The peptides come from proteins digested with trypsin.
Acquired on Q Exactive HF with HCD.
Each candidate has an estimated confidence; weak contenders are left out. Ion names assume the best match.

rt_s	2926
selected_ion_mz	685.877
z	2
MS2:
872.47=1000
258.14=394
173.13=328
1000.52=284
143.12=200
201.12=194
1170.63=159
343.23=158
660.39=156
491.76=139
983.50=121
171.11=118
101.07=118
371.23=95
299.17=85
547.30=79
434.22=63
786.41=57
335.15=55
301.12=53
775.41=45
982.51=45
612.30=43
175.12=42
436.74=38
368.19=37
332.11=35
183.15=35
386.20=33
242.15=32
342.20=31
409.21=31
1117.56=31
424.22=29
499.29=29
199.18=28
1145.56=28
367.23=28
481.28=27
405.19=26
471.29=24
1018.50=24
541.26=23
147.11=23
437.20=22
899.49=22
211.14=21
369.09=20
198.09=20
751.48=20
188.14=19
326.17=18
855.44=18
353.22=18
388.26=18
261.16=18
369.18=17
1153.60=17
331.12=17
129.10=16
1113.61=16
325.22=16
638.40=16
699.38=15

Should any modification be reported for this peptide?
Yes, as follows: carbamidomethylation on C11.

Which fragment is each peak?
175.12 [y1 +R], 335.15 [y2 +C[Carbamidomethyl]], 434.22 [y3 +V], 547.30 [y4 +L], 660.39 [y5 +I], 775.41 [y6 +D], 872.47 [y7 +P], 436.74 [y7^2+], 1000.52 [y8 +Q], 1113.61 [y9 +I], 1170.63 [y10 +G], 201.12 [b2 +SI], 258.14 [b3 +G], 371.23 [b4 +I], 499.29 [b5 +Q], 855.44 [y7-17], 982.51 [y8-18], 983.50 [y8-17], 491.76 [y8-18^2+], 1153.60 [y10-17], 353.22 [b4-18], 481.28 [b5-18], 173.13 [a2], 343.23 [a4], 471.29 [a5], 143.12 [internal IG-28], 171.11 [internal IG], 242.15 [internal IQ], 299.17 [internal GIQ], 326.17 [internal PDI], 342.20 [internal DIL], 101.07 [imm. Q]

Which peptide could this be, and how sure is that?
SIGIQPDILVC[Carbamidomethyl]R
Est. probability: 0.99
Alternative assignments: none

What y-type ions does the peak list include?
y1, y2, y3, y4, y5, y6, y7, y8, y9 and y10.